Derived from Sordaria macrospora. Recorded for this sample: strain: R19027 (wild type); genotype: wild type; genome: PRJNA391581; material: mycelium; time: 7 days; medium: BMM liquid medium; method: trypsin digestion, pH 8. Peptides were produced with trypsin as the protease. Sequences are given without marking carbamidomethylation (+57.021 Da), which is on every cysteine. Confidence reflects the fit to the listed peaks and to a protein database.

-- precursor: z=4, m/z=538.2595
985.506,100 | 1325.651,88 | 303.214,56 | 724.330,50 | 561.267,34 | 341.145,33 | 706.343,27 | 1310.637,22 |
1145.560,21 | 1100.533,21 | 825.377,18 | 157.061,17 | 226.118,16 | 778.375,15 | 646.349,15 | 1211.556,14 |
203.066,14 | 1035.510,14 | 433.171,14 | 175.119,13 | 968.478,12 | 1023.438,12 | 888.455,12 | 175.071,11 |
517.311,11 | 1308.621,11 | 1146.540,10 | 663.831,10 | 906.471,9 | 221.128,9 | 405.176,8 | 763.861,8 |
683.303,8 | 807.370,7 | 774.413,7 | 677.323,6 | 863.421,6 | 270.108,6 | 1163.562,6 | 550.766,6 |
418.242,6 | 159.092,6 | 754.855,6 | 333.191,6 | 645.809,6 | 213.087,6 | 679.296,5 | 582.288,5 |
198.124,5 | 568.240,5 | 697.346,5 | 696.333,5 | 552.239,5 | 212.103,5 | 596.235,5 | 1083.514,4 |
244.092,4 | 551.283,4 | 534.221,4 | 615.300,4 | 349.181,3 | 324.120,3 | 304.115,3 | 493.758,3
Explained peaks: 175.119 y1 +R | 303.214 y2 +K | 418.242 y3 +D | 517.311 y4 +V | 646.349 y5 +E | 774.413 y6 +Q | 888.455 y7 +N | 985.506 y8 +P | 1100.533 y9 +D | 550.766 y9(2+) | 1325.651 y11 +PQ | 561.267 b5 | 724.330 b6 +Y | 825.377 b7 +T | 968.478 y8-17 | 1083.514 y9-17 | 1211.556 y10-17 | 1308.621 y11-17 | 807.370 b7-18 | 696.333 a6 | 198.124 int. PQ-28 | 212.103 int. PN | 213.087 int. PD | 226.118 int. PQ | 244.092 int. QD | 270.108 int. GPD | 341.145 int. PQD | 433.171 int. YGPD | 552.239 int. PQDPN | 683.303 int. PNQEVD
Peptide matches: {"KYGPDYTPQDPNQEVDKR": "99%"}
PTMs: none | Chemical formula: C93H140N26O33 | Precursor error: +0.6 ppm | Matched intensity: 66% | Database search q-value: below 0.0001 | Source protein: N-acetyltransferase domain-containing protein (SMACR_00780, A0A8S8ZZ45) | Protein positions: 99-116